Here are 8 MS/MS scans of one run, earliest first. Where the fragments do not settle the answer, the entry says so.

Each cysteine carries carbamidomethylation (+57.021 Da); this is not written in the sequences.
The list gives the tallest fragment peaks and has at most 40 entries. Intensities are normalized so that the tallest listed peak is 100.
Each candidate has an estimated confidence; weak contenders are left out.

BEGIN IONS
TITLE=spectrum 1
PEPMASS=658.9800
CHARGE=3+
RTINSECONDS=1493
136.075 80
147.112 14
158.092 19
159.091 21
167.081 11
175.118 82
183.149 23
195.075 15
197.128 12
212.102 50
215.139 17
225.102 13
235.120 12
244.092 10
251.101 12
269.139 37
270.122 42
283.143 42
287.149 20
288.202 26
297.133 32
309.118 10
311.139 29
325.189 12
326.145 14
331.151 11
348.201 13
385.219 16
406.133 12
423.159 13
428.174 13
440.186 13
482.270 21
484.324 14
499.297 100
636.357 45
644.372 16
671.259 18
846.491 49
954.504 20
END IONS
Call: QWMENPNNN[Deamidated]PIHPNLR
Reliability: speculative
Close rivals: QWMENPNN[Deamidated]NPIHPNLR (speculative); QWMENPN[Deamidated]NNPIHPNLR (speculative); QWMENPNNNPIHPNLR as its M+1 isotope (speculative)
Matched peaks for the first candidate: [(158.09, "y(1)-NH3"), (159.09, "immonium W"), (175.12, "y(1)"), (212.10, "int NP"), (235.12, "int HP"), (244.09, "int EN"), (287.15, "a(2)"), (288.20, "y(2)"), (297.13, "b(2)-H2O"), (325.19, "int PNL"), (326.15, "int NPN"), (348.20, "int PIH"), (385.22, "y(3)-NH3"), (428.17, "b(3)-H2O"), (440.19, "int NPNN"), (482.27, "y(4)-NH3"), (499.30, "y(4)"), (636.36, "y(5)"), (671.26, "b(5)-H2O"), (846.49, "y(7)")]

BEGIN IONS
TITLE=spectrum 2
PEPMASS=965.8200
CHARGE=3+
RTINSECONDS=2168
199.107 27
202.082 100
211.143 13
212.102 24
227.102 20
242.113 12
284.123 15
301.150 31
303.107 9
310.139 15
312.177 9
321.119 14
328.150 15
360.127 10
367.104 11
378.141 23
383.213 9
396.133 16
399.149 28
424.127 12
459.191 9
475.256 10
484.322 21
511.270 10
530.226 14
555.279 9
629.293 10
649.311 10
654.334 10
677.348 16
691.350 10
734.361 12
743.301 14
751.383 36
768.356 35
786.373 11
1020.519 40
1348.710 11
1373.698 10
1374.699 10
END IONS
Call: SNVYQPTEMAVVLNGGTIPTAPPSHTGR as its M+1 isotope
Reliability: tentative
Close rivals: none found
Matched peaks: [(202.08, "b(2)"), (284.12, "b(3)-NH3"), (301.15, "b(3)"), (310.14, "int PTE-H2O"), (328.15, "int PTE"), (459.19, "int PTEM"), (530.23, "int PTEMA"), (629.29, "int PTEMAV"), (654.33, "y(6)"), (734.36, "y(7)-NH3"), (751.38, "y(7)"), (1020.52, "y(10)")]

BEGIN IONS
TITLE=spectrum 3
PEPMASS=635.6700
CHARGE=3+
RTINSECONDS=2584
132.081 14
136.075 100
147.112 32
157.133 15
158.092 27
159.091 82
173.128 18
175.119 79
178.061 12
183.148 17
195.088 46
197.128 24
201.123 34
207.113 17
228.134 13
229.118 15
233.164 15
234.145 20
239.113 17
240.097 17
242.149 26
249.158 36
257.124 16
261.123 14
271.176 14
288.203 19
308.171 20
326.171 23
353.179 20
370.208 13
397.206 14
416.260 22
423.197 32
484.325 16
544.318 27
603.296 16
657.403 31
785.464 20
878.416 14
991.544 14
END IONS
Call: GHLDPTWALQ[Deamidated]QLQQLR
Reliability: fair
Close rivals: GHLDPTWALQQLQQLR as its M+1 isotope (speculative)
Deamidation and a 13C precursor both add about 1 Da.
Matched peaks for the first candidate: [(158.09, "y(1)-NH3"), (159.09, "immonium W"), (175.12, "y(1)"), (195.09, "b(2)"), (201.12, "int LD-CO"), (229.12, "int LD"), (242.15, "int QL"), (257.12, "int QQ"), (271.18, "y(2)-NH3"), (288.20, "y(2)"), (308.17, "b(3)"), (326.17, "int LDP"), (370.21, "int QLQ"), (416.26, "y(3)"), (423.20, "b(4)"), (544.32, "y(4)"), (603.30, "b(6)-H2O"), (657.40, "y(5)"), (785.46, "y(6)"), (878.42, "b(8)")]

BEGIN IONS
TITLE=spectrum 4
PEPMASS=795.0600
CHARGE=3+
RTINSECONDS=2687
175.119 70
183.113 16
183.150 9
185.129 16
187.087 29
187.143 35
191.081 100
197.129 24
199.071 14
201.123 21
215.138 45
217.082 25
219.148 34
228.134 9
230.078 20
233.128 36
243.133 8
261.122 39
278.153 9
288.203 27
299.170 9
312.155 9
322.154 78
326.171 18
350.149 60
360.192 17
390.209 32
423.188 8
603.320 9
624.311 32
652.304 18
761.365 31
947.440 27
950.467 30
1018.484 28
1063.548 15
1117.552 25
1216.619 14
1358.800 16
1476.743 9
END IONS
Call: YWITIDNPYVVAWHGYATGR as its M+1 isotope
Reliability: good
Close rivals: none found
Matched peaks: [(175.12, "y(1)"), (322.15, "a(2)"), (350.15, "b(2)"), (360.19, "int PYV"), (624.31, "y(6)"), (761.37, "y(7)"), (947.44, "y(8)"), (1018.48, "y(9)"), (1117.55, "y(10)"), (1216.62, "y(11)"), (1476.74, "y(13)")]

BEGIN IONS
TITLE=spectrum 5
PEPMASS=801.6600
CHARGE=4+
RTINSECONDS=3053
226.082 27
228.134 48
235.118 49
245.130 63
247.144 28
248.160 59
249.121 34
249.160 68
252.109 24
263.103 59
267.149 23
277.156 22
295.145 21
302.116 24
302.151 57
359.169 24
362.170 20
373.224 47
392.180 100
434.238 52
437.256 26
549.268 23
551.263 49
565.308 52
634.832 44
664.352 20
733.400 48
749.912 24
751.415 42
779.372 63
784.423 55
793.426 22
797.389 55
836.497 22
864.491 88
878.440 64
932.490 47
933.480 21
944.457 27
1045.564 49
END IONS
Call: TVVHGGSLIPHPFGVSLFEGQVFFTDWTK as its M+1 isotope
Reliability: fair
Close rivals: TVVHGGSLIPHPFGVSLFEGQ[Deamidated]VFFTDWTK (speculative)
Deamidation and a 13C precursor both add about 1 Da.
Matched peaks for the first candidate: [(248.16, "y(2)"), (252.11, "int HGG"), (267.15, "b(6)-H2O++"), (302.15, "int PFG"), (434.24, "y(3)"), (437.26, "b(4)"), (549.27, "y(4)"), (733.40, "b(8)-H2O"), (749.91, "b(15)++"), (751.42, "b(8)"), (779.37, "y(6)-H2O"), (784.42, "b(16)-H2O++"), (793.43, "b(16)++"), (797.39, "y(6)"), (836.50, "a(9)"), (864.49, "b(9)"), (944.46, "y(7)")]

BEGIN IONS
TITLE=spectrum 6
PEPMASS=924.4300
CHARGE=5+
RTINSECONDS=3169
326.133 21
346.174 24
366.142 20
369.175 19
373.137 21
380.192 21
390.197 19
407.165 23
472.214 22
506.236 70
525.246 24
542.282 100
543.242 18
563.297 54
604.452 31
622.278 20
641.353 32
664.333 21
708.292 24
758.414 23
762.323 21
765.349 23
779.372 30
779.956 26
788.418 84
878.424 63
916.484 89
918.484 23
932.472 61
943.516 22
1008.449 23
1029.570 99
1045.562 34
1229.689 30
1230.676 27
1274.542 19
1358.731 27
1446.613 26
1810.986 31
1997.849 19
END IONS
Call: INYADEMQDVMHFNYTAWPDHGVPTANAAESILQFVHMVR
Reliability: tentative
Close rivals: none found
Matched peaks: [(407.17, "int PDHG"), (506.24, "int PDHGV"), (542.28, "y(4)"), (641.35, "y(5)"), (788.42, "y(6)"), (916.48, "y(7)"), (1029.57, "y(8)"), (1229.69, "y(10)"), (1358.73, "y(11)")]

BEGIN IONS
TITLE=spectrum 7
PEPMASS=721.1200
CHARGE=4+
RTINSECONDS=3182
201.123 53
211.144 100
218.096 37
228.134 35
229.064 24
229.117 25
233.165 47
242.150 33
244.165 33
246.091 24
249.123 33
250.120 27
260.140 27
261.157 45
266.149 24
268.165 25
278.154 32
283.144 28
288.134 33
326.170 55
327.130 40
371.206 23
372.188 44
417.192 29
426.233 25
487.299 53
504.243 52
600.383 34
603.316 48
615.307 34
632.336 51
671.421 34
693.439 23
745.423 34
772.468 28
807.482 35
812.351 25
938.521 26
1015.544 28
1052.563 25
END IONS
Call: NMNVRPLLN[Deamidated]YFEPLFTWLKDQNK
Reliability: tentative
Close rivals: NMNVRPLLNYFEPLFTWLKDQNK as its M+1 isotope (speculative)
Deamidation and a 13C precursor both add about 1 Da.
Matched peaks for the first candidate: [(218.10, "a(2)"), (229.06, "b(2)-NH3"), (246.09, "b(2)"), (261.16, "y(2)"), (371.21, "y(3)-H2O"), (372.19, "y(3)-NH3"), (504.24, "y(4)"), (615.31, "b(5)"), (632.34, "y(5)"), (745.42, "y(6)"), (938.52, "b(8)")]

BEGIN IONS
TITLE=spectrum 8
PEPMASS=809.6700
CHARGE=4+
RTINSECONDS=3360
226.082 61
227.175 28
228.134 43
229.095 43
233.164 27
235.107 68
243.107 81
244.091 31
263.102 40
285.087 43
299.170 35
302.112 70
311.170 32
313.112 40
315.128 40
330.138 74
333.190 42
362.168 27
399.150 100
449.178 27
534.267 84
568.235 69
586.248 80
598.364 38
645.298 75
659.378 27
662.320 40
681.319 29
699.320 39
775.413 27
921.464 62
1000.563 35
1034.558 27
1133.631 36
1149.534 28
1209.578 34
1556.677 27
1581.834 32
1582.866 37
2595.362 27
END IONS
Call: QDATSTIISITNNVIGQGLVWDFVQSNWK as its M+1 isotope
Reliability: tentative
Close rivals: none found
Matched peaks: [(226.08, "b(2)-H2O"), (243.11, "int GQG"), (244.09, "b(2)"), (299.17, "int IGQ"), (315.13, "b(3)"), (330.14, "int TNN"), (333.19, "y(2)"), (362.17, "int DFV"), (399.15, "b(4)-NH3"), (449.18, "int WDF"), (534.27, "y(4)"), (586.25, "b(6)-H2O"), (645.30, "y(5)-NH3"), (662.32, "y(5)"), (699.32, "b(7)-H2O"), (1209.58, "y(9)")]

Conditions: Derived from Homo sapiens. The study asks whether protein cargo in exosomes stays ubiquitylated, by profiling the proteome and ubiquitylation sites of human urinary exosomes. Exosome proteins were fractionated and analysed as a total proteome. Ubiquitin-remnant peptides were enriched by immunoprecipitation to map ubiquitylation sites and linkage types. Sample conditions: material: urinary exosomes. Enzymatic digestion was performed using trypsin. Tandem mass spectra were obtained by HCD.